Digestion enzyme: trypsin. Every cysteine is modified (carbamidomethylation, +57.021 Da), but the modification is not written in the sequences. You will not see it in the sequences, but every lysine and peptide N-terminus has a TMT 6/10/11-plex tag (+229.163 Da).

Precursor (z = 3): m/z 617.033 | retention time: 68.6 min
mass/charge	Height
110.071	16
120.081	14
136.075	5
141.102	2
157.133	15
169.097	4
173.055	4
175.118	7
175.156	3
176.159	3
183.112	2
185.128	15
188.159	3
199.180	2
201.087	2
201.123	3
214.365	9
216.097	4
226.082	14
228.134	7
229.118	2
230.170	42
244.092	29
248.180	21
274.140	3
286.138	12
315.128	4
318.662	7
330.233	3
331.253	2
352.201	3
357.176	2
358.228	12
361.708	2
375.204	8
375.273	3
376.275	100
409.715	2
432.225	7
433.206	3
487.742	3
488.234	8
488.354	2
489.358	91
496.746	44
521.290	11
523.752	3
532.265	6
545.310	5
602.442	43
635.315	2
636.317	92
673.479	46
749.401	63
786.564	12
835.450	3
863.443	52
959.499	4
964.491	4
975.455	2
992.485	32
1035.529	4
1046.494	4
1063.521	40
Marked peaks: y1 +K (376.275), y2 +L (489.358), y3 +L (602.442), y4 +A (673.479), y5 +I (786.564), b1 +Q (358.228), b2 +Y (521.290), b3 +D (636.317), b4 +I (749.401), b5 +N (863.443), b6 +E (992.485), b7 +A (1063.521), b6-NH3 (975.455), b7-NH3 (1046.494), a1 (330.233), a5 (835.450), a6 (964.491), a7 (1035.529), internal AI-CO (157.133), internal AI (185.128), internal EA (201.087), internal DI-CO (201.123), internal NE-CO (216.097), internal NE-H2O (226.082), internal IN (228.134), internal DI (229.118), internal NE (244.092), internal NEA (315.128), internal INE (357.176), immonium Y (136.075), tag ion (230.170)
Ranked matches:
* QYDINEAIALLK (99%)
Modifications: only the fixed ones; Backbone bonds with an ion: 11 of 11; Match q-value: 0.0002; Stretches of unproven order: none